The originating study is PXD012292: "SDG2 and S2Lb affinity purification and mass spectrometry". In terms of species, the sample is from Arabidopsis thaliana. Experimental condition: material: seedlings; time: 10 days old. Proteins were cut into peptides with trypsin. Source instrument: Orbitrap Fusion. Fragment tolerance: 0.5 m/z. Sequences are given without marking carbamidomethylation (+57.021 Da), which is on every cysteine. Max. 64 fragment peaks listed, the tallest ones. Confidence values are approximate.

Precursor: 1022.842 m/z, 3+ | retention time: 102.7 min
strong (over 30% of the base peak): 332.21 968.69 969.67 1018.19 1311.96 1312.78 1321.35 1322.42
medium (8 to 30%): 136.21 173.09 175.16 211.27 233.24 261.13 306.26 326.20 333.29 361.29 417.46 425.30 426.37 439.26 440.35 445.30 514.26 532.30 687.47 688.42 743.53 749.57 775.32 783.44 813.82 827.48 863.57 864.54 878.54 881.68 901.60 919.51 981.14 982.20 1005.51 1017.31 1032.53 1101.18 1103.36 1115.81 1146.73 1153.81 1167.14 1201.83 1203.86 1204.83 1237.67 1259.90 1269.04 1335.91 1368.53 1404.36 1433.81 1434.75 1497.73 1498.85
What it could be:
1) (+26)-YAAISQDSGLVPIVEPEIM(ox)LDGEHGIDR: fair
Neutral mass: 3065.504 Da
Matched peaks:
- b3, 332.21
- y17^2, 968.69
- y24^2, 1311.96
- y18^2, 1018.19
- b2, 261.13
- y13^2, 749.57
- b4, 445.30
- b5, 532.30
- b10, 1032.53
- y7, 783.44
- y20^2, 1103.36
- y21^2, 1146.73
- y15^2, 863.57
- a2, 233.24
- y13, 1497.73
- y13+i, 1498.85
- y1, 175.16
- y14^2, 813.82
- b9, 919.51
- b7, 775.32
- b5-H2O, 514.26
- y25^2, 1368.53
- Imm-Y, 136.21